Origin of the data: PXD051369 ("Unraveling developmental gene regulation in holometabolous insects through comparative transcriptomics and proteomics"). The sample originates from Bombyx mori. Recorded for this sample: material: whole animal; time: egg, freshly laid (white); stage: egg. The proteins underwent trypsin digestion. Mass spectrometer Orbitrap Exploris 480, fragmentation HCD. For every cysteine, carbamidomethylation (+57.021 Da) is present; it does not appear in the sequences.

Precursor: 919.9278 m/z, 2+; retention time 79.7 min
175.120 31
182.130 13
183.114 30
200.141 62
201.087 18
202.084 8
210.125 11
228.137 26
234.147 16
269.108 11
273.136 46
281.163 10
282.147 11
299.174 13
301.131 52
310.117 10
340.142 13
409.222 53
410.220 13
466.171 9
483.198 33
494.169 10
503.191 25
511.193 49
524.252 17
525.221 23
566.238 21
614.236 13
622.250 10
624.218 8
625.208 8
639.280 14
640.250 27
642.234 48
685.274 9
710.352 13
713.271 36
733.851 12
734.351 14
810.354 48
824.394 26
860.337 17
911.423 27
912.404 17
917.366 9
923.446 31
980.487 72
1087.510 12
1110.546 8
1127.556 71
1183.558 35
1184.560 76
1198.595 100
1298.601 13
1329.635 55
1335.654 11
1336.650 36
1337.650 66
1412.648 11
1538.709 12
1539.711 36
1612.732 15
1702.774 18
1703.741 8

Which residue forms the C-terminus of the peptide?
It is lysine (K).

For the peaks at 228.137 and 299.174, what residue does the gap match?
The distance between the peaks is 71.037, which fits the residue mass of alanine (A), 71.037.

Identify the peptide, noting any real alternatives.
QVAENNPYLGIDCMSK
Chance of being right: 99%

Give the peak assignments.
{"200.141": "a2", "210.125": "b2-H2O", "228.137": "b2", "234.147": "y2", "281.163": "b3-H2O", "282.147": "b3-NH3", "299.174": "b3", "524.252": "b5-H2O", "525.221": "y4", "639.280": "b6-NH3", "640.250": "y5", "810.354": "y7", "911.423": "parent-NH3++", "923.446": "y8", "1183.558": "y10"}

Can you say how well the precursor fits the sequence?
Referenced to the computed m/z of 919.9242, the error is +3.9 ppm.

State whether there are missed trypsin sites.
Zero missed sites.

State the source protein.
T-complex protein 1 subunit epsilon (101743807, A0A8R1WPM8), residues 482 to 497.

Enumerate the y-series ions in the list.
y2, y4, y5, y7, y8 and y10.